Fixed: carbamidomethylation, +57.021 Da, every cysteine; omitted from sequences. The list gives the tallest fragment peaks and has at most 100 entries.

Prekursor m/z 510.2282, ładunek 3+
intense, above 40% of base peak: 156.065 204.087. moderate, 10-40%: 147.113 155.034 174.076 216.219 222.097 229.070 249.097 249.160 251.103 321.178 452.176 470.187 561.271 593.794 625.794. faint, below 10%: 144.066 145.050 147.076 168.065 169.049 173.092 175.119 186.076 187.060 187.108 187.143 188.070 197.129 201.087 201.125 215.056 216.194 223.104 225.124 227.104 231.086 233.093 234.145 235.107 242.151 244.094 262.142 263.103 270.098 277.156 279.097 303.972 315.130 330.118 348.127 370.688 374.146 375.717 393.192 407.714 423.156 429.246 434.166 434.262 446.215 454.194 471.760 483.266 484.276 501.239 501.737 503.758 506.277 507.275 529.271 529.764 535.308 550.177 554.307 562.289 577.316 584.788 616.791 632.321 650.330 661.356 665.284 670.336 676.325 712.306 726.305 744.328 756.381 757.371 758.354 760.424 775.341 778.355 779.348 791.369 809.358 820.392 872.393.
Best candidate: DYEDLRDDM(ox)RGK [fairly confident]
Formula: C61H97N19O25S; Theoretical neutral mass: 1527.6624 Da; Precursor mass error: +0.3 ppm; Backbone bonds with an ion: 6 of 11; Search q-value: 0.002; Protein's organism: Bos taurus; Measured neutral mass: 1527.663 Da
Annotation:
* 147.113 = y1
* 187.108 = y2-NH3
* 251.103 = a2
* 279.097 = b2
* 454.194 = b7^2
* 471.760 = y8-CH4SO^2
* 503.758 = y8^2
* 507.275 = y4
* 529.271 = y9-CH4SO^2
* 561.271 = y9^2
* 593.794 = y10-CH4SO^2
* 616.791 = y10-H2O^2
* 625.794 = y10^2

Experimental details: The analysed material came from Bos taurus. The sample: material: testes parenchyma. Protease: trypsin. Note that the data were acquired on Q Exactive with HCD fragmentation.